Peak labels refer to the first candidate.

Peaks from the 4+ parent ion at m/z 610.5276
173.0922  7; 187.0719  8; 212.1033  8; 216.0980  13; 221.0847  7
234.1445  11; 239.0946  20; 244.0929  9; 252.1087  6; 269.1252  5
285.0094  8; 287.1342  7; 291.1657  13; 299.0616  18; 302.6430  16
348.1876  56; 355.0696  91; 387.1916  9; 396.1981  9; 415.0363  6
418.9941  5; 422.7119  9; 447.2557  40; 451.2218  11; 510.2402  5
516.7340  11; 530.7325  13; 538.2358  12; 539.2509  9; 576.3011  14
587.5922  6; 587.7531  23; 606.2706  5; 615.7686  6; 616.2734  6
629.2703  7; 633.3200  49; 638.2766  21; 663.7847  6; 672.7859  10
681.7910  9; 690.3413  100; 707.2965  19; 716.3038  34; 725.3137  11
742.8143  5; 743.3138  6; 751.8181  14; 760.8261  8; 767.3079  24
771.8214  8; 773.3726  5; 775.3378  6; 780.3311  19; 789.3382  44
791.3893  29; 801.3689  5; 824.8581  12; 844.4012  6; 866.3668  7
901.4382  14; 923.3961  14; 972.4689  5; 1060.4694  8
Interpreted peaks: 234.1445 [y2], 291.1657 [y3], 348.1876 [y4], 447.2557 [y5], 576.3011 [y6], 633.3200 [y7], 690.3413 [y8], 791.3893 [y9], 396.1981 [y9 2+], 287.1342 [b4], 538.2358 [b6], 767.3079 [b9], 866.3668 [b10], 923.3961 [b11], 530.7325 [b12 2+], 587.7531 [b13 2+], 638.2766 [b14 2+], 681.7910 [b15 2+], 725.3137 [b16 2+], 760.8261 [b17 2+], 789.3382 [b18 2+], 824.8581 [b19 2+], 773.3726 [y9-H2O], 387.1916 [y9-H2O 2+], 422.7119 [y10-H2O 2+], 901.4382 [y11-H2O], 451.2218 [y11-H2O 2+], 972.4689 [y12-H2O], 269.1252 [b4-H2O], 629.2703 [b14-H2O 2+], 672.7859 [b15-H2O 2+], 716.3038 [b16-H2O 2+], 751.8181 [b17-H2O 2+], 780.3311 [b18-H2O 2+], 510.2402 [a6], 606.2706 [parent-NH3 4+], 173.0922 [internal-AT], 187.0719 [internal-GE], 216.0980 [internal-TN], 244.0929 [internal-GGE], 252.1087 [internal-NH]
Peptide call: GGATNHGGDVGHNTSSAGATGGEVGGSK
Assignment confidence: secure
Modified residues: none
Molecular formula: C95H151N35O41
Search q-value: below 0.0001
From protein: Vang protein 1 (EmuJ_000237300, A0A087W1E9)
Protein's organism: Echinococcus multilocularis
Precursor neutral mass: 2438.081 Da
Order not shown by the fragments: G1-T4, N5-H6, G7-D9, S27-K28

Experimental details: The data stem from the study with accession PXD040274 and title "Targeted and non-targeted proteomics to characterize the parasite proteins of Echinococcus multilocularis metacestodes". The sample under study is from Echinococcus multilocularis. enzyme=trypsin. Dissociation method: HCD.